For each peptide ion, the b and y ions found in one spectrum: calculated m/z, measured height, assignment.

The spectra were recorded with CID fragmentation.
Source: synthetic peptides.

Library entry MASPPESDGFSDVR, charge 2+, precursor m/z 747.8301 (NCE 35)
274.187	7	y2
476.246	1	y4
554.749	2	y10(2+)
603.275	100	y11(2+)
613.265	2	b6
646.791	40	y12(2+)
680.336	3	y6
682.310	2	y13(2+)
700.297	1	b7
795.363	2	y7
815.324	1	b8
882.395	4	y8
1011.438	2	y9
1019.414	3	b10
1108.491	7	y10
1205.543	6	y11
1221.473	3	b12
1292.575	2	y12

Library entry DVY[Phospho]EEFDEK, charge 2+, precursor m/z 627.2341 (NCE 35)
215.103	10	b2
276.155	6	y2
391.182	10	y3
458.132	14	b3
520.186	3	y7(2+)
538.251	16	y4
569.721	8	y8(2+)
587.175	11	b4
667.293	15	y5
716.217	8	b5
796.336	23	y6
863.286	6	b6
978.313	8	b7
1039.366	100	y7
1107.355	4	b8

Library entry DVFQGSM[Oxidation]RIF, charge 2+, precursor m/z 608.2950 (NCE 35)
215.103	4	b2
279.170	4	y2
362.171	10	b3
427.713	6	y7(2+)
435.271	6	y3
469.213	62	b8(2+)
490.230	8	b4
501.247	69	y8(2+)
525.755	100	b9(2+)
547.251	4	b5
582.307	4	y4
669.339	6	y5
726.360	33	y6
781.319	2	b7
854.419	13	y7
937.420	17	b8
1001.487	6	y8
1050.504	13	b9

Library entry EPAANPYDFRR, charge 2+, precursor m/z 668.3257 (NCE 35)
478.288	18	y3
483.220	3	b5
484.241	1	y7(2+)
519.759	3	y8(2+)
555.278	12	y9(2+)
593.315	2	y4
603.804	100	y10(2+)
853.432	3	y6
858.363	7	b8
1161.532	3	b10

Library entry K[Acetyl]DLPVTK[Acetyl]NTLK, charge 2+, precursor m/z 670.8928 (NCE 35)
260.197	2	y2
286.140	17	b2
361.245	2	y3
399.224	50	b3
471.785	3	y8(2+)
475.287	9	y4
496.277	2	b4
528.327	12	y9(2+)
541.298	2	b9(2+)
585.840	5	y10(2+)
595.345	14	b5
597.840	3	b10(2+)
645.393	8	y5
696.393	3	b6
746.441	23	y6
845.509	5	y7
866.498	6	b7
942.562	100	y8
980.541	2	b8
1055.646	19	y9
1081.589	2	b9
1170.673	3	y10
1194.673	8	b10

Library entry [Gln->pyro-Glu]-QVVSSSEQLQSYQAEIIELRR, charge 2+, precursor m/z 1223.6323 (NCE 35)
397.208	13	b4
444.304	29	y3
484.240	12	b5
571.272	4	b6
573.347	6	y4
645.862	9	y10(2+)
686.431	7	y5
689.378	15	y11(2+)
700.315	7	b7
753.407	12	y12(2+)
799.515	41	y6
809.949	24	y13(2+)
828.373	10	b8
873.979	100	y14(2+)
928.557	10	y7
938.500	20	y15(2+)
941.457	61	b9
982.016	24	y16(2+)
999.595	19	y8
1025.532	30	y17(2+)
1069.048	20	y18(2+)
1069.516	19	b10
1118.582	18	y19(2+)
1127.653	14	y9
1136.576	5	b20(2+)
1156.548	12	b11
1168.116	7	y20(2+)
1290.716	15	y10
1319.611	4	b12
1377.749	16	y11
1447.670	4	b13
1505.807	8	y12
1518.707	13	b14
1618.891	3	y13
1647.750	2	b15
1746.950	2	y14
1760.834	2	b16
1873.918	1	b17

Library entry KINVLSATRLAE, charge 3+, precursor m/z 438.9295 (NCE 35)
148.060	10	y1
219.098	5	y2
284.694	17	b5(2+)
295.169	2	y5(2+)
328.211	6	b6(2+)
330.687	5	y6(2+)
332.182	3	y3
363.729	1	b7(2+)
374.203	12	y7(2+)
414.253	6	b8(2+)
430.745	5	y8(2+)
455.298	30	b4
488.283	4	y4
492.303	10	b9(2+)
548.846	11	b10(2+)
568.382	12	b5
584.364	100	b11(2+)
589.330	11	y5
655.414	3	b6
660.367	4	y6
726.451	1	b7
747.400	17	y7

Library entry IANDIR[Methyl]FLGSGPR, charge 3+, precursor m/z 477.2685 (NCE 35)
185.128	7	b2
299.171	1	b3
329.193	2	y3
349.203	2	b6(2+)
414.198	8	b4
416.225	4	y4
422.737	2	b7(2+)
452.262	9	y8(2+)
473.247	6	y5
507.790	2	b9(2+)
508.804	26	y9(2+)
527.282	2	b5
551.306	1	b10(2+)
566.317	8	y10(2+)
586.331	2	y6
623.339	100	y11(2+)
628.343	2	b12(2+)
658.857	26	y12(2+)
697.399	1	b6
733.399	1	y7
844.468	1	b7